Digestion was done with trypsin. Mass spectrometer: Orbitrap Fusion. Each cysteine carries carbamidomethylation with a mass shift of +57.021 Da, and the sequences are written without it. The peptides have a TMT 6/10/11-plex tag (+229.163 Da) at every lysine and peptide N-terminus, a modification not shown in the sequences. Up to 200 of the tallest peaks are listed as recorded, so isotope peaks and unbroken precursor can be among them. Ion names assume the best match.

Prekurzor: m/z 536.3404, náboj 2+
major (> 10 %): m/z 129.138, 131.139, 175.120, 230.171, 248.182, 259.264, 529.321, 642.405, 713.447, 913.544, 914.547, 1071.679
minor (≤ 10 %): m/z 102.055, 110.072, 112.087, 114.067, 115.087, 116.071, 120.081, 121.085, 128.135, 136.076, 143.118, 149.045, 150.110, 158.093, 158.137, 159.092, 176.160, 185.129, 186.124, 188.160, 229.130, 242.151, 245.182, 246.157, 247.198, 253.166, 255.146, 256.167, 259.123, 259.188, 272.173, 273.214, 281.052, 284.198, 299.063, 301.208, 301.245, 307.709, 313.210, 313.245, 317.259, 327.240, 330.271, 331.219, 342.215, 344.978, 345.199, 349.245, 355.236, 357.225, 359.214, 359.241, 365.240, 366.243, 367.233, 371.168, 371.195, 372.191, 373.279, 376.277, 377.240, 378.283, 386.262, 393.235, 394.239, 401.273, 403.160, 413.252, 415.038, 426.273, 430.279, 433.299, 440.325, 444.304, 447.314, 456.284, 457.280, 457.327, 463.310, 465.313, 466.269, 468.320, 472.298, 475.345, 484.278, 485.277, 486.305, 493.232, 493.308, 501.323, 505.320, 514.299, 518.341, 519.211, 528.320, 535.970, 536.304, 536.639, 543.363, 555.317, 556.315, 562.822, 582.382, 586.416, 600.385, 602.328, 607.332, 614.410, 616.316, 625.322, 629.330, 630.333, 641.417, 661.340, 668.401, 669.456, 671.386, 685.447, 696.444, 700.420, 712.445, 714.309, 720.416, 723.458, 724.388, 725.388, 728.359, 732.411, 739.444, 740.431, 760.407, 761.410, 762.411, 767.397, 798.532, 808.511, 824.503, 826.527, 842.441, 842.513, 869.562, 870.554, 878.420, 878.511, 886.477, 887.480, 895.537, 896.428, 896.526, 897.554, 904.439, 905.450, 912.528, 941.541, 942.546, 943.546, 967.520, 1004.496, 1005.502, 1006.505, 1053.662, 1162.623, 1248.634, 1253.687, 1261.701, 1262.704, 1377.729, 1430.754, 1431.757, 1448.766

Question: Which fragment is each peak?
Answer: 175.12 (y1 +R), 246.16 (y2 +A), 359.24 (y3 +L), 430.28 (y4 +A), 543.36 (y5 +I), 600.39 (y6 +G), 359.21 (b1 +E), 472.30 (b2 +L), 529.32 (b3 +G), 642.41 (b4 +I), 713.45 (b5 +A), 826.53 (b6 +L), 158.09 (y1-NH3), 229.13 (y2-NH3), 342.22 (y3-NH3), 413.25 (y4-NH3), 696.44 (y7-NH3), 808.51 (b6-H2O), 331.22 (a1), 444.30 (a2), 501.32 (a3), 614.41 (a4), 685.45 (a5), 798.53 (a6), 1071.68 (prec), 242.15 (int(GIA)), 256.17 (int(ALA)), 284.20 (int(LGI)), 355.24 (int(LGIA)), 102.06 (imm. E), 112.09 (imm. R-NH3), 230.17 (cleaved tag), 128.14 (reporter ion), 129.14 (reporter ion), 131.14 (reporter ion)

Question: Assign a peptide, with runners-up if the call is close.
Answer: ELGIALAR [very strong, 99%]

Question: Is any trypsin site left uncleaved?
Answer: It has none.

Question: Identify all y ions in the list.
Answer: y1, y2, y3, y4, y5 and y6.